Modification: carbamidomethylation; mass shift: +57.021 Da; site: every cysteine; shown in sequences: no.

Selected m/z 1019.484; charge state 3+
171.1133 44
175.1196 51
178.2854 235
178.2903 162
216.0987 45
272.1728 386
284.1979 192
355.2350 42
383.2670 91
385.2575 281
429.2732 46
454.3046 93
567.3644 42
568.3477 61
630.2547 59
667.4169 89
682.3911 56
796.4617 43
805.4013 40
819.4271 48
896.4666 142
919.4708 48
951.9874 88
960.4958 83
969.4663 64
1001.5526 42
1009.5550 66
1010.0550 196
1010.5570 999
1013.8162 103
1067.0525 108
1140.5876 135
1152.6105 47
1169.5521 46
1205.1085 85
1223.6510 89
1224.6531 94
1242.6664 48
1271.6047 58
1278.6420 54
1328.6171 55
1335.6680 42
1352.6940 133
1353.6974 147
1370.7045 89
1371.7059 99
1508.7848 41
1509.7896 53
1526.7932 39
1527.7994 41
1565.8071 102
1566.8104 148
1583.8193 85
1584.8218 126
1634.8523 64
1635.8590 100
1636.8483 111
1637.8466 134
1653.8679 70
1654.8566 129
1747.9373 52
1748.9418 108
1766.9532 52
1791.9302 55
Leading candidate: EEGANFEFNVQPVALELNEQGHVCGIR
Probability correct: 90%
PTMs: only the fixed ones; Theoretical neutral mass: 3055.4458 Da; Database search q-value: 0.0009; Protein: Putative oxidoreductase AegA (aegA, P37127); Protein positions: 518-544; Species: Escherichia coli; Residues the ladder does not order: E1-A4, N9-V10, P12-L17, N18-I26
What each peak is: 175.1196 (y1); 630.2547 (b6-H2O); 896.4666 (y16^2+); 951.9874 (y17-NH3^2+); 960.4958 (y17^2+); 1013.8162 (parent-NH3^3+); 1067.0525 (y19^2+); 1140.5876 (y20^2+); 1169.5521 (y10); 1205.1085 (y21^2+); 1278.6420 (y22^2+); 1335.6680 (y23^2+); 1791.9302 (y16)

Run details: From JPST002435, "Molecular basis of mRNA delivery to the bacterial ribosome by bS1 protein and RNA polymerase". Species sampled: Escherichia coli. Sample details: fraction: peptide SEC fraction 7. Peptides were generated by digestion with trypsin. Recorded with HCD fragmentation (instrument: Orbitrap Fusion Lumos).